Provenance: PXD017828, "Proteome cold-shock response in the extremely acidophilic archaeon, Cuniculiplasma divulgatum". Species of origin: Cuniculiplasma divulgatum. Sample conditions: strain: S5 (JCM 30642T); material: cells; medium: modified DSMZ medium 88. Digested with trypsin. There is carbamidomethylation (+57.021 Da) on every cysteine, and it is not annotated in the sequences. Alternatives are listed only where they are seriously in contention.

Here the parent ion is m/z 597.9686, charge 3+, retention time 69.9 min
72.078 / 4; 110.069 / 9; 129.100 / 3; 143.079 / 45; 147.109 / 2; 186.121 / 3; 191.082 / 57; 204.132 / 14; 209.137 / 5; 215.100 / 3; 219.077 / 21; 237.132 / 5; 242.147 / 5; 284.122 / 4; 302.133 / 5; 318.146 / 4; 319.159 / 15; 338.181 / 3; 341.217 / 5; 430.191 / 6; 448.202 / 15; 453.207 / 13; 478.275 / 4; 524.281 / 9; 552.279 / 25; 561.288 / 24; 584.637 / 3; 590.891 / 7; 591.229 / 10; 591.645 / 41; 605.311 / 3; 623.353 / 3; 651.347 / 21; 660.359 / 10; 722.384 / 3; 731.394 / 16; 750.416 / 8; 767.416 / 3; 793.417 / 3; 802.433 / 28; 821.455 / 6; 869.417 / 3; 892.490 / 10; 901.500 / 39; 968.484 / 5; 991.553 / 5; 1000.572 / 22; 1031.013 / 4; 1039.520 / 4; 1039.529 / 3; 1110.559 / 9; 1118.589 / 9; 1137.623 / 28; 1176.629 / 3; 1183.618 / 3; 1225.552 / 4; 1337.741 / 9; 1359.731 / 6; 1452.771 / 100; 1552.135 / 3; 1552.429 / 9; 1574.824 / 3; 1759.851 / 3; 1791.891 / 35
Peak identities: y2 204.132; y3 319.159; y4 448.202; y5 561.288; y6 660.359; y7 731.394; y8 802.433; y9 901.500; y10 1000.572; y11 1137.623; y13 1337.741; b2 219.077; b3 318.146; y3-NH3 302.133; y4-H2O 430.191; a2 191.082; precursor 1791.891; int. VAA 242.147; int. SIH 338.181; int. VVAA 341.217; imm. H 110.069
Peptide: SMVDSIHVVAAVIEDGK + a sodium ion in place of a proton (+21.982 Da) (site open) (confidence 90%)